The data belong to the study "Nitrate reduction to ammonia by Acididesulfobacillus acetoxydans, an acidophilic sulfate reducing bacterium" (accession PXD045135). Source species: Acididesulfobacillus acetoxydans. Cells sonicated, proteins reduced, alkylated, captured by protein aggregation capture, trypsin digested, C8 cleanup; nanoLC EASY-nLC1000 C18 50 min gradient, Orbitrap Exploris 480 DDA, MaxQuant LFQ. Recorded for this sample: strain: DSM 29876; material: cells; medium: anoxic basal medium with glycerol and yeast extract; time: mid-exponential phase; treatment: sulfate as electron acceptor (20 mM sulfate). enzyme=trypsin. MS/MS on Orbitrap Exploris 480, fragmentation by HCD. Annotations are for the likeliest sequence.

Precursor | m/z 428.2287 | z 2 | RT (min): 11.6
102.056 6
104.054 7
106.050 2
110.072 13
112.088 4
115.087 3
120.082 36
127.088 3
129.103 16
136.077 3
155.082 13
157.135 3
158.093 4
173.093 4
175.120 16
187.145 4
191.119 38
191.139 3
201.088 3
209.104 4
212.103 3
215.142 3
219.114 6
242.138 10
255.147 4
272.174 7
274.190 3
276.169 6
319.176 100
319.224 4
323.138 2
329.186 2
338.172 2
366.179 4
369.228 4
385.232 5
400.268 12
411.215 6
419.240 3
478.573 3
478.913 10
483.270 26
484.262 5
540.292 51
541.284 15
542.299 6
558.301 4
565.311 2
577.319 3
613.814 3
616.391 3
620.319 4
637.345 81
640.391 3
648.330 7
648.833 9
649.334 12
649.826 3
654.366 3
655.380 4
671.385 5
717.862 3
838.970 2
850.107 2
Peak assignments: y1+ = 175.120 | y2+ = 272.174 | y4+ = 483.270 | y4++ = 242.138 | y5+ = 540.292 | y6+ = 637.345 | y6++ = 319.176 | b2+ = 219.114 | y1-NH3+ = 158.093 | y2-NH3+ = 255.147 | y6-NH3+ = 620.319 | a2+ = 191.119 | int(PG-CO) = 127.088 | int(PG) = 155.082 | int(PN) = 212.103 | int(PGPN) = 366.179 | immonium R-NH3 = 112.088 | immonium F = 120.082
Leading candidate: AFPGPNPR (confidence 99%)
PTMs: none
Molecular formula: C39H58N12O10
Theoretical neutral mass: 854.4399 Da
Share of listed intensity explained: 64%
Source protein: 6-phosphogluconate dehydrogenase, decarboxylating (DEACI_0157, A0A8S0WVE7)
Location: 304-311
Order taken from the database: A1-F2, P5-N6